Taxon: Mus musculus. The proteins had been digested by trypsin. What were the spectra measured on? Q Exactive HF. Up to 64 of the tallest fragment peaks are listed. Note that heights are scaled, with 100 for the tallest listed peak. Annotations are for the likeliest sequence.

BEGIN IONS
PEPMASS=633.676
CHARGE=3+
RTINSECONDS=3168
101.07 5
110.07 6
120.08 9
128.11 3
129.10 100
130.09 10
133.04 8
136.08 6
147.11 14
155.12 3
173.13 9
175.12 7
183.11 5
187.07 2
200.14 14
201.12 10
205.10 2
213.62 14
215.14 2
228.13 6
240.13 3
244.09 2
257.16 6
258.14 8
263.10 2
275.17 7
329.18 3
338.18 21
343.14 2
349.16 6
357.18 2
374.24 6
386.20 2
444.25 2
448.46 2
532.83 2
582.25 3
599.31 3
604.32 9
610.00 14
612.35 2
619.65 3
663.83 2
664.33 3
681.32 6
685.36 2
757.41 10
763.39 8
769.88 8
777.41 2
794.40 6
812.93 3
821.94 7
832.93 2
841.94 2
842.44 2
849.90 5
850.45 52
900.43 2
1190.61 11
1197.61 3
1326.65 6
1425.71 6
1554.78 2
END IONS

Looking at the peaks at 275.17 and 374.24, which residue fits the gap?
gap=99.07; residue=valine (V); residue mass=99.07

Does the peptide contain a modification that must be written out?
None to report.

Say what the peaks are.
imm. Q	101.07
b3-H2O^2	120.08
y1-H2O	129.10
y1-NH3	130.09
y1	147.11
b2-NH3	183.11
b2	200.14
b3-NH3	240.13
internal-GEG	244.09
b3	257.16
y2-NH3	258.14
y2	275.17
internal-EVQ	357.18
y3	374.24
b4	386.20
y7^2	444.25
y16^3	610.00
y13^2	757.41
b14^2	763.39
b15^2	812.93
y14^2	821.94
y15-NH3^2	841.94
y15-NH3^2 13C	842.44
y15^2	850.45

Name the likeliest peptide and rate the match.
1. AKGEGIEVLDRDIEVQK (99%)
Probably mixed in: VTC[+57.0215]PNHPDAILVEDYR (3+), giving y1 175.12, b2 201.12, y2 338.18, y4 582.25, y5 681.32, y6 794.40, y10 1190.61